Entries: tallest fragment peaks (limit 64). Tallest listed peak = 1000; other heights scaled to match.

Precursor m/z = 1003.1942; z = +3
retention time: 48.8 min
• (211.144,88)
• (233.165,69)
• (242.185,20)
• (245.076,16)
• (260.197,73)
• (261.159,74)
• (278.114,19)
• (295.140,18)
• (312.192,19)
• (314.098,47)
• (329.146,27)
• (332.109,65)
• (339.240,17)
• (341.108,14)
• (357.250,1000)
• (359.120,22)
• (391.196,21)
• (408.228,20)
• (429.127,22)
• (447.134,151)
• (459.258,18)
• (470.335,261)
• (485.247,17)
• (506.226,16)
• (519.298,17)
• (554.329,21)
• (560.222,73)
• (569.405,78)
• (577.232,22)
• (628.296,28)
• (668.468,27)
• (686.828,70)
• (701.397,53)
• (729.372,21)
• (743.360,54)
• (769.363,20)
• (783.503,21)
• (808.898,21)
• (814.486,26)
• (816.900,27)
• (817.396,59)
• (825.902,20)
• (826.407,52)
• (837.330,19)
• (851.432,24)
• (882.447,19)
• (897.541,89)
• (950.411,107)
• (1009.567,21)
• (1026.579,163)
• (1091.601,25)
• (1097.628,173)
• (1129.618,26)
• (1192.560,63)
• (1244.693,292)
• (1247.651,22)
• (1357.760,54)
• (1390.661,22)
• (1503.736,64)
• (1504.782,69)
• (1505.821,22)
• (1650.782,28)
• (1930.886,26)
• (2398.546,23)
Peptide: DSEDIYNLKNPTLFIFAENDVVIPLK
Probability: 99%
Modified residues: none | Chemical formula: C139H215N31O43 | Calculated mass: 3006.5590 Da | Bonds covered: 19 of 25 | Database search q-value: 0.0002 | Source protein: Carboxymethylenebutenolidase homolog (CMBL, Q96DG6) | Organism: Homo sapiens | Order not shown by the fragments: D1-E3, Y6-N7, K9-N10, P11-T12, L25-K26
Peak labels:
• (211.144,88) "internal-IP"
• (233.165,69) "internal-LF-CO"
• (242.185,20) "y2-H2O+"
• (245.076,16) "internal-ED"
• (260.197,73) "y2+"
• (261.159,74) "internal-LF"
• (278.114,19) "internal-YN"
• (295.140,18) "?"
• (312.192,19) "internal-PTL"
• (314.098,47) "b3-H2O+"
• (329.146,27) "internal-NDV"
• (332.109,65) "b3+"
• (339.240,17) "y3-H2O+"
• (341.108,14) "internal-END-H2O"
• (357.250,1000) "y3+"
• (359.120,22) "internal-END"
• (391.196,21) "internal-IYN"
• (408.228,20) "internal-FIF"
• (429.127,22) "b4-H2O+"
• (447.134,151) "b4+"
• (459.258,18) "internal-PTLF"
• (470.335,261) "y4+"
• (485.247,17) "?"
• (506.226,16) "internal-DIYN"
• (519.298,17) "?"
• (554.329,21) "?"
• (560.222,73) "b5+"
• (569.405,78) "y5+"
• (577.232,22) "?"
• (628.296,28) "?"
• (668.468,27) "y6+"
• (686.828,70) "b12-H2O++"
• (701.397,53) "?"
• (729.372,21) "?"
• (743.360,54) "b13-H2O++"
• (769.363,20) "?"
• (783.503,21) "y7+"
• (808.898,21) "?"
• (814.486,26) "?"
• (816.900,27) "b14-H2O++"
• (817.396,59) "b14-NH3++"
• (825.902,20) "b14++"
• (826.407,52) "?"
• (837.330,19) "b7+"
• (851.432,24) "?"
• (882.447,19) "b15++"
• (897.541,89) "y8+"
• (950.411,107) "b8+"
• (1009.567,21) "y9-NH3+"
• (1026.579,163) "y9+"
• (1091.601,25) "?"
• (1097.628,173) "y10+"
• (1129.618,26) "?"
• (1192.560,63) "b10+"
• (1244.693,292) "y11+"
• (1247.651,22) "?"
• (1357.760,54) "y12+"
• (1390.661,22) "b12+"
• (1503.736,64) "b13+"
• (1504.782,69) "?"
• (1505.821,22) "?"
• (1650.782,28) "b14+"
• (1930.886,26) "?"
• (2398.546,23) "?"

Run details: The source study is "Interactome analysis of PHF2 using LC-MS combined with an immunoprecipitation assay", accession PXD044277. Species sampled: Homo sapiens. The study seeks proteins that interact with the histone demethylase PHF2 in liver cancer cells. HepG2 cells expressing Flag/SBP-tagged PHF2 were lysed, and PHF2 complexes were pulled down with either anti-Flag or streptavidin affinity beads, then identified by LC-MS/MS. Enzymatic digestion was performed using trypsin. The instrument in this experiment was Q Exactive; ions were fragmented by HCD.